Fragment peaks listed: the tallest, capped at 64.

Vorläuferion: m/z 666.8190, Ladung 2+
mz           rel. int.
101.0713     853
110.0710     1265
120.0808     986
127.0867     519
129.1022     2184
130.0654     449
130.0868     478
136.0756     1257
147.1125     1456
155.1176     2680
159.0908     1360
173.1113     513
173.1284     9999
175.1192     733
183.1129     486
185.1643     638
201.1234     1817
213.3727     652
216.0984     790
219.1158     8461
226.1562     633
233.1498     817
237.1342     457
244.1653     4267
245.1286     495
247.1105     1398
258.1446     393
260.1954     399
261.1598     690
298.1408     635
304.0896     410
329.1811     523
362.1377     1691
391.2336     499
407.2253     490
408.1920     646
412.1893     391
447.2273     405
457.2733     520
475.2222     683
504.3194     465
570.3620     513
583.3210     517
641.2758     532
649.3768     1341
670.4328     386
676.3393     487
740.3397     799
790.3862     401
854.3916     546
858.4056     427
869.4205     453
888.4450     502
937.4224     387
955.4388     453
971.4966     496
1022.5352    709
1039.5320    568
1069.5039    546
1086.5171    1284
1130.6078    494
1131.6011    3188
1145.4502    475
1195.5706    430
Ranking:
1) M[+15.9949]VDLM[+15.9949]QHVNTL (confident, 99%)
Modified residues: oxidation on M1 and oxidation on M5 | Formula: C55H93N15O19S2 | Error: +1.6 ppm | Intensity explained: 29% | Cleavages seen: 5 of 10 | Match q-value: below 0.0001 | Order not shown by the fragments: M1-V2, M5-Q6, H7-N9, T10-L11
Labelled peaks: {"Q immonium": 101.0713, "H immonium": 110.0710, "b2-CH4SO": 183.1129, "a2": 219.1158, "y2": 233.1498, "b2": 247.1105, "b3-CH4SO": 298.1408, "y3-H2O": 329.1811, "b3": 362.1377, "a4": 447.2273, "b4": 475.2222, "y5": 583.3210, "y7": 858.4056, "y8": 971.4966, "y9-NH3": 1069.5039, "y9": 1086.5171}

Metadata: The sample comes from Maribacter sp. MAR_2009_72. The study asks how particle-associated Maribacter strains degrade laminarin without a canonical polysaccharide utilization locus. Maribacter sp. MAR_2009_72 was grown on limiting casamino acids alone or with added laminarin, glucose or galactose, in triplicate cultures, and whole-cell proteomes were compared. Sample details: strain: MAR_2009_72 (DSM 29384); material: cells; medium: HaHa_100V with 0.3 g/L casamino acids; treatment: galactose; dose: 2 g/L; time: harvest at OD600 0.25. Digestion was done with trypsin. Mass spectrometer: Q Exactive HF. Fragmentation method: HCD.